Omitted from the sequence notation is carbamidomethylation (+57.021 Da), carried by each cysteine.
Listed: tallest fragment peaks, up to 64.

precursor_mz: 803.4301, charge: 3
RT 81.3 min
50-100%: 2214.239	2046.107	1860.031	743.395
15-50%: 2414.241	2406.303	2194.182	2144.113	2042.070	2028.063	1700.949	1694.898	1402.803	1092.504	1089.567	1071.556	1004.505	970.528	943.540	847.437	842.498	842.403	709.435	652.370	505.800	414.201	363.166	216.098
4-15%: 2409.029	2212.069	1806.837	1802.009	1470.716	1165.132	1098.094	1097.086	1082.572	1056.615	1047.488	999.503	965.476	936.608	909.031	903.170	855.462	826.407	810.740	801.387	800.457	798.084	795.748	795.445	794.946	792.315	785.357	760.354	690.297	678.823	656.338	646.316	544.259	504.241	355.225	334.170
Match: TNFWGTLWVCHALLPLLRPN [70%]; else another sequence or form [30%]
Fragment assignments: 216.098: b2, 355.225: y6²⁺, 363.166: b3, 652.370: y11²⁺, 690.297: b6-NH3, 709.435: y6, 794.946: y13²⁺, 795.445: y13²⁺ isotope, 1097.086: y18²⁺, 1402.803: y12, 1860.031: y16, 2046.107: y17

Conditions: The proteins had been digested by trypsin. The data come from timsTOF Pro.